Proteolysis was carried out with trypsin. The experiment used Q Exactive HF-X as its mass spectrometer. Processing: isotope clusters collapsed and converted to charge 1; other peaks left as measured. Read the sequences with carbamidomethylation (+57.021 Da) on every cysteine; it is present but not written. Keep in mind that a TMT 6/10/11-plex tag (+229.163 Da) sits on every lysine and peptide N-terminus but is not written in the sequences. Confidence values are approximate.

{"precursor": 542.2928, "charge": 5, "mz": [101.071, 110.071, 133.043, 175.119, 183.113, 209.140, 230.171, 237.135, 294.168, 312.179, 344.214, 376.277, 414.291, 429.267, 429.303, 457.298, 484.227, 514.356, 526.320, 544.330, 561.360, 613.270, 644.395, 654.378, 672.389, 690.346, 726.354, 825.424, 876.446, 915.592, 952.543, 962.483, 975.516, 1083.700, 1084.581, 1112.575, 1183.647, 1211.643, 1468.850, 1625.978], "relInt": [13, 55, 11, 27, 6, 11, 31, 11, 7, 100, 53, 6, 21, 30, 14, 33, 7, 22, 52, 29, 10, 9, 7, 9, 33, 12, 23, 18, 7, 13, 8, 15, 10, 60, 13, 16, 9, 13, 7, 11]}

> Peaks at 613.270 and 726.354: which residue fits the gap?
The step is 113.084; leucine or isoleucine (L/I) has residue mass 113.084 and matches it.

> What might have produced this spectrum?
#1 NLSQVCDGKVSVHVIEGDHR [99%]

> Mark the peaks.
175.119,y1
312.179,y2
484.227,y4
613.270,y5
726.354,y6
825.424,y7
962.483,y8
344.214,b1
457.298,b2
544.330,b3
672.389,b4
294.168,y2-H2O
526.320,b3-H2O
654.378,b4-H2O
429.303,a2
644.395,a4
209.140,internal-VH-CO
237.135,internal-VH
514.356,internal-GKV
690.346,internal-CDGK
101.071,immonium Q
110.071,immonium H
133.043,immonium C(cam)
230.171,tag ion

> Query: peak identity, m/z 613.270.
m/z 613.270 is identified as y5, representing the last 5 residues (EGDHR), charge 1+.

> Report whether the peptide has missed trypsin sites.
1 in total, after K9.